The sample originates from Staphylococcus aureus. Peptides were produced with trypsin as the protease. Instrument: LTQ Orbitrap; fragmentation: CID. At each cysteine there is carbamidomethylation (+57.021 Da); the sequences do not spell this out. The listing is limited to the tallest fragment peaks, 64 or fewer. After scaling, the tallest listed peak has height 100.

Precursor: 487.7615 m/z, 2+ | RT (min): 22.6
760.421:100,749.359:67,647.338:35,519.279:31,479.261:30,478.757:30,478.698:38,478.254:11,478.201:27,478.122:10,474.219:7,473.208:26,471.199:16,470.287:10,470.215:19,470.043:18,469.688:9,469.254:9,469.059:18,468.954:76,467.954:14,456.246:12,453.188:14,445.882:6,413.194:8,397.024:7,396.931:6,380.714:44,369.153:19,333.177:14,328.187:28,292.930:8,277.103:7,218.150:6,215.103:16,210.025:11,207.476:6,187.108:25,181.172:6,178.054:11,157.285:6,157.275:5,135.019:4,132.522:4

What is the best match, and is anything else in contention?
DVLQSVDAK
Probability: 0.99

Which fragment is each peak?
{"a2": 187.108, "b2": 215.103, "y2": 218.150, "b3": 328.187, "y3": 333.177, "y7++": 380.714, "b4": 456.246, "p-H2O++": 478.757, "p-H2O++ isotope": 479.261, "y5": 519.279, "y6": 647.338, "y7": 760.421}

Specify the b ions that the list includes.
b2, b3 and b4.

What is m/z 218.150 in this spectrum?
m/z 218.150 is y2: the last 2 residues (AK), charge 1+.

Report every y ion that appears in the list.
y2, y3, y5, y6 and y7.

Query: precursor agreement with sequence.
Compared with the calculated m/z (487.7613), the error amounts to +0.4 ppm.